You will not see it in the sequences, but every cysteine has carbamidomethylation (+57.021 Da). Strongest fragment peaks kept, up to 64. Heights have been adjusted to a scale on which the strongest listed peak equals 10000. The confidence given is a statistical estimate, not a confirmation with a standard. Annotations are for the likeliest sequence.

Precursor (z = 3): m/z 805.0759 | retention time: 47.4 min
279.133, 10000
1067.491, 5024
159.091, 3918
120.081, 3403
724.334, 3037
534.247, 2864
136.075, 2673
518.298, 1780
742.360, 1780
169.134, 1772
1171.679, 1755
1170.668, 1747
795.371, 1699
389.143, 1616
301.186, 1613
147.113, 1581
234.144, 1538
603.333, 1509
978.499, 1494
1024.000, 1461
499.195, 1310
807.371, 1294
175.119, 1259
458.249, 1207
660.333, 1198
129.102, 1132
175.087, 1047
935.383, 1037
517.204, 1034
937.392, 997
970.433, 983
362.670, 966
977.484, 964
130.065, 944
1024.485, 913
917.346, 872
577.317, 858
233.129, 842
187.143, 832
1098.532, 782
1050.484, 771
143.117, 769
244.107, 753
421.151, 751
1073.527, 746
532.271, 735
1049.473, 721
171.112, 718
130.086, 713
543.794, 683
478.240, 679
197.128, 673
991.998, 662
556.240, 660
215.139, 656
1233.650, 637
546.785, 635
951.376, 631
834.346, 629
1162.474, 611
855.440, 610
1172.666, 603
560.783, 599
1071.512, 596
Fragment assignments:
y1 +K 147.113
y2 +S 234.144
y5 +TLE 577.317
y7 +DD 807.371
y8 +Y 970.433
y9 +P 1067.491
y9++ 534.247
y16++ 1024.000
y17++ +V 1073.527
b2 +IG 171.112
b9++ 543.794
b10 +F 1233.650
y1-H2O 129.102
y1-NH3 130.086
y9-H2O 1049.473
y16-CH4SO++ 991.998
a2 143.117
imm(F) 120.081
imm(Y) 136.075
imm(W) 159.091
y9-H2O isotope 1050.484
Possible peptides:
1. IGPVM(ox)ITRW(ox)FLPYDDTLESK (medium)
Neutral mass: 2412.206 Da

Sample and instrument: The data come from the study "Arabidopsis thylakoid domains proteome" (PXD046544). Origin (species): Arabidopsis thaliana. Conditions of this sample: strain: Col-0; genotype: wild type; material: thylakoid grana fraction. Proteins were cut into peptides with trypsin. Instrument: Q Exactive (fragmentation by HCD).